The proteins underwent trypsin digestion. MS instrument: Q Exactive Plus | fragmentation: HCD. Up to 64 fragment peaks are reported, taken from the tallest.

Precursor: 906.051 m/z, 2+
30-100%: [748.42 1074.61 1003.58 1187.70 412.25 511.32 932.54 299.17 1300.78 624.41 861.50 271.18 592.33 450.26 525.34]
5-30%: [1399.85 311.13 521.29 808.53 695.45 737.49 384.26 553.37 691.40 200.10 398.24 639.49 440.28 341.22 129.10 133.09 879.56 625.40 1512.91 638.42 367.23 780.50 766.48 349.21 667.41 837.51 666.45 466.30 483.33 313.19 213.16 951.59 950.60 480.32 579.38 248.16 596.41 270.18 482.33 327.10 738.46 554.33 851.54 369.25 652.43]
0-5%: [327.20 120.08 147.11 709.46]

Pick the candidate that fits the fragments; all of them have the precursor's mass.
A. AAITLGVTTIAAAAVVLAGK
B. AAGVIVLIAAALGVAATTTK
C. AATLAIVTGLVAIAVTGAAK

Option B.

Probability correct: 0.99
Peak annotations: y1 = 147.11, y2 = 248.16, y3 = 349.21, y4 = 450.26, y5 = 521.29, y6 = 592.33, y7 = 691.40, y8 = 748.42, y9 = 861.50, y10 = 932.54, y11 = 1003.58, y12 = 1074.61, y13 = 1187.70, y14 = 1300.78, y15 = 1399.85, b3 = 200.10, b4 = 299.17, b5 = 412.25, b6 = 511.32, b7 = 624.41, b8 = 737.49, b9 = 808.53, b10 = 879.56, b11 = 950.60, y1-H2O = 129.10, a4 = 271.18, a5 = 384.26, a6 = 483.33, a7 = 596.41, int. VI = 213.16, int. GVI = 270.18, int. AALG = 313.19, int. IAAA = 327.20, int. AGVI = 341.22, int. GVIV = 369.25